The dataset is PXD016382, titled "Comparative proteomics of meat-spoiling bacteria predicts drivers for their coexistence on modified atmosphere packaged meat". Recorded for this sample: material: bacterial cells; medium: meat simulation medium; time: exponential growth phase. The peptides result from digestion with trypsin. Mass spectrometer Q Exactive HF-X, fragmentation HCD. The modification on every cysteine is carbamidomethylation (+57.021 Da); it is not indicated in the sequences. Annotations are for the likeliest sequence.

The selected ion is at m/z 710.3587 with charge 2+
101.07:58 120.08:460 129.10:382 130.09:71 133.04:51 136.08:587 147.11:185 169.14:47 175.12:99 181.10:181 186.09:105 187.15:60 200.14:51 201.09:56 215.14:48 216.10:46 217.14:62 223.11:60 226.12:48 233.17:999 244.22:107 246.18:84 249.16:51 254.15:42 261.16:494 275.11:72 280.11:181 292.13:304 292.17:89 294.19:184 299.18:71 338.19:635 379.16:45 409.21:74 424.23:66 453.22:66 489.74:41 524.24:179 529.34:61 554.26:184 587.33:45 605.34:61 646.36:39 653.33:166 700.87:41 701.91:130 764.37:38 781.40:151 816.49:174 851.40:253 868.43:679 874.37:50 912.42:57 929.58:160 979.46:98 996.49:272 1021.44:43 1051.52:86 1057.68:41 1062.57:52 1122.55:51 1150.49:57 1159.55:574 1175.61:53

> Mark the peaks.
233.17 (a2), 868.43 (y7), 338.19 (y2), 136.08 (Y immonium), 1159.55 (y9), 261.16 (b2), 120.08 (F immonium), 292.13 (int. YQ), 996.49 (y8), 851.40 (y7-NH3), 554.26 (y4), 653.33 (y5), 781.40 (y6), 175.12 (y1), 979.46 (y8-NH3), 453.22 (y3), 424.23 (b3), 101.07 (Q immonium), 216.10 (int. QS), 489.74 (y8-H2O++), 764.37 (y6-NH3)

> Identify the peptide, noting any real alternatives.
FIYQSQVTDYR [firm, 99%]